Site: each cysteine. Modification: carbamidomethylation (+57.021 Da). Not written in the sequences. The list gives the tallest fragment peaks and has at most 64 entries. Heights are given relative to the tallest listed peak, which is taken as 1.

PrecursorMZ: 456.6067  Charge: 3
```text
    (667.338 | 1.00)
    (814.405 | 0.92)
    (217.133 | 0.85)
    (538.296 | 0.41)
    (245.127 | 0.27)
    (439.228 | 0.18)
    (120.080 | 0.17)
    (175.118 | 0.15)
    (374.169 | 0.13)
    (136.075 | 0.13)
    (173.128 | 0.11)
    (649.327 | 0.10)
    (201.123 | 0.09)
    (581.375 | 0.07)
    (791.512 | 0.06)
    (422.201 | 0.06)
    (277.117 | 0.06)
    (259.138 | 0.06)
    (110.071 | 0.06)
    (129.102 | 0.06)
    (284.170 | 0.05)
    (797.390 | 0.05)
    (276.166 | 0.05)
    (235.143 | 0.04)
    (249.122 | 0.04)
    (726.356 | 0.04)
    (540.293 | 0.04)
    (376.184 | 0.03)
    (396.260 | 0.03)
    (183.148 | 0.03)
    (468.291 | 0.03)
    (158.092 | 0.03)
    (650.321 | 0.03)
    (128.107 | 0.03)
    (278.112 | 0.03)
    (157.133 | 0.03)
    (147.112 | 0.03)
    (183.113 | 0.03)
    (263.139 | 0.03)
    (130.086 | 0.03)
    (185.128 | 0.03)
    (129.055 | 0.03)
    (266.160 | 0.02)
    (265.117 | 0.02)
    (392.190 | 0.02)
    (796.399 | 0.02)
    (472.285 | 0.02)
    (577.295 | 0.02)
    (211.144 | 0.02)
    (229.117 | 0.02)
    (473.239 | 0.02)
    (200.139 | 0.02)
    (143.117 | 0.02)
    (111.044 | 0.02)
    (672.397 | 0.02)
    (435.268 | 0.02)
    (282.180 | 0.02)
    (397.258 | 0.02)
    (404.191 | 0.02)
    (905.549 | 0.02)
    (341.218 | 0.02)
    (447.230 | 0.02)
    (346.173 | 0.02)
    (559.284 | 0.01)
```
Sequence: VTVYNPIIALHK (prob. 0.90)
Modified residues: none
Formula: C65H106N16O16
Calculated monoisotopic mass: 1366.7973 Da
Mass error: +0.7 ppm
Cleavages seen: 8 of 11
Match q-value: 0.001
Neutral mass: 1366.798 Da
Annotation: 147.112 = y1, 284.170 = y2, 397.258 = y3, 468.291 = y4, 581.375 = y5, 791.512 = y7, 396.260 = y7^2, 905.549 = y8, 201.123 = b2, 577.295 = b5, 129.102 = y1-18, 130.086 = y1-17, 266.160 = y2-18, 183.113 = b2-18, 282.180 = b3-18, 559.284 = b5-18, 173.128 = a2, 110.071 = Imm-H, 136.075 = Imm-Y

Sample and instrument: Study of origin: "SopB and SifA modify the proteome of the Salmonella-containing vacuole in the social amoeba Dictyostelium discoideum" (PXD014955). Organisms in this study: Dictyostelium discoideum and Salmonella enterica subsp. enterica serovar Typhimurium str. 14028S. Recorded for this sample: fraction: gel slice 6. The peptides result from digestion with trypsin. Mass spectrometer: Q Exactive. Fragmentation method: HCD.